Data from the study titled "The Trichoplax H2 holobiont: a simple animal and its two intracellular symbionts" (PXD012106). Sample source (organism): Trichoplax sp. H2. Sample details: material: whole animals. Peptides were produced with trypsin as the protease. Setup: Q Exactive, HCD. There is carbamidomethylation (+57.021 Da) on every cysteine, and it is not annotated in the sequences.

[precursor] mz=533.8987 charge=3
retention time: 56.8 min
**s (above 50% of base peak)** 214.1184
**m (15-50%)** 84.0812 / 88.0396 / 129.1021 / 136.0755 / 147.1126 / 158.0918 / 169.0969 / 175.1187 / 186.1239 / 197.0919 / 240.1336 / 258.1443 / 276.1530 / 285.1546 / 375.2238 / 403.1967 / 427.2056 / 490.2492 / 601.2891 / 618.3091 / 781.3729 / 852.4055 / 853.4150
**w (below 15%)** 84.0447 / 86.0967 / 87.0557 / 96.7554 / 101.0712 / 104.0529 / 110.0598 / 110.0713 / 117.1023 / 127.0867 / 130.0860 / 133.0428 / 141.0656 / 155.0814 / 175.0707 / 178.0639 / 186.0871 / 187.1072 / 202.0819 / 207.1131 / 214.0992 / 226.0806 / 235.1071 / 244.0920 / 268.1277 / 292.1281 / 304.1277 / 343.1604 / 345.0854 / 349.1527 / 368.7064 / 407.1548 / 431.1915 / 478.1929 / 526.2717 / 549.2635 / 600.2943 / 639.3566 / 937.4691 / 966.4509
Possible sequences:
1. DSCQGDSGGPLVHDR - very likely
PTMs: only the fixed ones; Molecular formula: C62H98N22O26S; Calculated mass: 1598.6743 Da; Error: -0.0 ppm; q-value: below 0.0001; Source protein: CUB domain-containing protein (TRIADDRAFT_55983, B3RTN0); Position in protein: 351-365; Residues whose order the peaks leave open: D1-D6, S7-G9, H13-D14
Peak labels:
imm Q-NH3 84.0447
imm L/I 86.0967
a1 88.0396
imm Q 101.0712
imm H 110.0713
imm C(cam) 133.0428
y1-NH3 158.0918
a2 175.0707
y1 175.1187
b3-H2O 345.0854
y6(2+) 368.7064
y3 427.2056
y4 526.2717
y5 639.3566
y9 937.4691